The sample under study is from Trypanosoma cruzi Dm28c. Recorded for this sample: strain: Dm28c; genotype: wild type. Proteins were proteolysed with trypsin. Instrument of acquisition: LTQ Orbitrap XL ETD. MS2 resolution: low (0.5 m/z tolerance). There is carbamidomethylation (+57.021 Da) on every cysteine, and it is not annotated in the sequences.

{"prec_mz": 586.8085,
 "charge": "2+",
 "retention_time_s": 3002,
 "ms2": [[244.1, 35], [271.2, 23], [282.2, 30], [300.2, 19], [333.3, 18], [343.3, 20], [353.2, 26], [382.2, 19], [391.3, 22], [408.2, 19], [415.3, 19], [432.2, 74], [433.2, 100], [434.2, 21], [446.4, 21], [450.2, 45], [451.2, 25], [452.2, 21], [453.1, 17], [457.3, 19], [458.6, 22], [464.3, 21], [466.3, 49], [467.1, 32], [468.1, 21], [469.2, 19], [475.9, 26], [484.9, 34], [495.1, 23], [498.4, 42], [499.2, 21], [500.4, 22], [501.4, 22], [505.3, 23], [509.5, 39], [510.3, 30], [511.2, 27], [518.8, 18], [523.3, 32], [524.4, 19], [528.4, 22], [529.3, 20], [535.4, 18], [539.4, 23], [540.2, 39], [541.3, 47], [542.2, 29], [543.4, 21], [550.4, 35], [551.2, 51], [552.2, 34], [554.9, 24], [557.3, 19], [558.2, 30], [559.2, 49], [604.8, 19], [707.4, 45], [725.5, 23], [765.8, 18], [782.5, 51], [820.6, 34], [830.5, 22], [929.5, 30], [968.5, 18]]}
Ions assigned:
m/z 782.5: y7
m/z 244.1: y2
m/z 484.9: y9^2+
m/z 929.5: b9
m/z 725.5: y6
m/z 830.5: b8
m/z 391.3: b4
m/z 343.3: y3
m/z 968.5: y9
Peptide candidates: {"GFGEGPVWVPK": "highly likely, 90%"}
PTMs: none
Error: -0.1 ppm
Matched intensity: 14%
Backbone bonds with an ion: 5 of 10
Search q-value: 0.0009
Protein: Regulatory subunit of protein kinase a-like protein (TCDM_07745, V5BIC8)
Precursor neutral mass: 1171.602 Da
Stretches of unproven order: G1-F2, G3-E4, P6-W8, P10-K11